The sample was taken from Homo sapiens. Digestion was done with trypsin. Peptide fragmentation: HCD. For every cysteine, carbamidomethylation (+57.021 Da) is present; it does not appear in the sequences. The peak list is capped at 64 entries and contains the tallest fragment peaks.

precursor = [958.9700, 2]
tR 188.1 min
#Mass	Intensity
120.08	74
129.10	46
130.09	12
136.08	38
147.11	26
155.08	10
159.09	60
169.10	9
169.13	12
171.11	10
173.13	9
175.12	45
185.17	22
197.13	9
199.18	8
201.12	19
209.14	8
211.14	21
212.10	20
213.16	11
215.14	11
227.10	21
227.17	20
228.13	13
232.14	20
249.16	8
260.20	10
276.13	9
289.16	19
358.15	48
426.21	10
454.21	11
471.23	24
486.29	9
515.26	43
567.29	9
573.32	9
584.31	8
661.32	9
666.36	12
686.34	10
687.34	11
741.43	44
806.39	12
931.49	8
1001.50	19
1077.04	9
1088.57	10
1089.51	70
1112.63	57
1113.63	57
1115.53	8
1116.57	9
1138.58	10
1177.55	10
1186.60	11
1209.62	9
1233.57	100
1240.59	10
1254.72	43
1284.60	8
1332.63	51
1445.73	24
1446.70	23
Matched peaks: y1+ +R at 175.12 | y2+ +N at 289.16 | y4+ +PE at 515.26 | y7+ +SGF at 806.39 | y9+ +PW at 1089.51 | y11+ +GS at 1233.57 | y12+ +V at 1332.63 | y13+ +L at 1445.73 | b3+ +GNW at 358.15 | b4+ +L at 471.23 | b5+ +L at 584.31 | b4-NH3+ at 454.21 | b5-NH3+ at 567.29 | b6-NH3+ at 666.36 | int(LV-CO) at 185.17 | int(LL-CO) at 199.18 | int(LV) at 213.16 | int(PE) at 227.10 | int(LL) at 227.17 | F immonium at 120.08 | W immonium at 159.09
Assignment: GNWLLVGSPWSGFPENR as its M+1 isotope (fairly high)
Calculated monoisotopic mass: 1914.9377 Da
Cleavages seen: 9 of 16
Protein: Integrin alpha-2 (ITGA2, P17301)
Species: Homo sapiens